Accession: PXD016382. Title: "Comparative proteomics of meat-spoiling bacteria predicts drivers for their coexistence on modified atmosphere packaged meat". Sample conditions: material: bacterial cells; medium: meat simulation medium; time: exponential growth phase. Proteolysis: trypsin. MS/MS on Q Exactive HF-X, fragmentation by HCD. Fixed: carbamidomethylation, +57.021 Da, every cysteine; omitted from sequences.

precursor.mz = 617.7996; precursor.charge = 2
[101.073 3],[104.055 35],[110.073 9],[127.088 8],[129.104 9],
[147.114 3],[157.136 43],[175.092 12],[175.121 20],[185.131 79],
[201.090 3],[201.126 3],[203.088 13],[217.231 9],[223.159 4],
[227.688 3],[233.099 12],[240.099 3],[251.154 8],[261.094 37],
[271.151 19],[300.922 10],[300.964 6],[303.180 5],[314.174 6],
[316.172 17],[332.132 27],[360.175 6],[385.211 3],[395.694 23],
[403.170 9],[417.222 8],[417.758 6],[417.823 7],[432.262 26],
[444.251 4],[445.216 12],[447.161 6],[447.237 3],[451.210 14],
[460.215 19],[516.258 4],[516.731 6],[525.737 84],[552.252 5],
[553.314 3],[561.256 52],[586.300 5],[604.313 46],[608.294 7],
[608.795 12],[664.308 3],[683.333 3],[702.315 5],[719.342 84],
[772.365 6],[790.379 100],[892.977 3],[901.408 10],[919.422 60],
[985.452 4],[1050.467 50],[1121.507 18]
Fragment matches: 175.121 = y1, 432.262 = y3, 604.313 = y5, 719.342 = y6, 360.175 = y6++, 790.379 = y7, 395.694 = y7++, 919.422 = y8, 460.215 = y8++, 1050.467 = y9, 525.737 = y9++, 1121.507 = y10, 561.256 = y10++, 185.131 = b2, 316.172 = b3, 445.216 = b4, 516.258 = b5, 586.300 = y5-H2O, 702.315 = y6-NH3, 772.365 = y7-H2O, 901.408 = y8-H2O, 451.210 = y8-H2O++, 516.731 = y9-H2O++, 552.252 = y10-H2O++, 157.136 = a2, 417.222 = a4, 608.795 = precursor-H2O++, 175.092 = int AM-CO, 201.090 = int EA, 203.088 = int AM, 233.099 = int ME-CO, 261.094 = int ME, 332.132 = int AME, 403.170 = int AMEA, 447.161 = int MEAN[Deamidated], 104.055 = immonium M
Sequence: IAMEAN[Deamidated]GDKER
Confidence: confident
Alternative assignments: none
Modified residues: deamidation on N6 | Formula: C49H83N15O20S | Calculated mass: 1233.5660 Da | Precursor error: +15.1 ppm | Backbone bonds with an ion: 8 of 10 | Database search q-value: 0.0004 | Protein match: Anaerobic ribonucleoside-triphosphate reductase (nrdD, A0AAW9K2U6) | Order taken from the database: G7-D8, K9-E10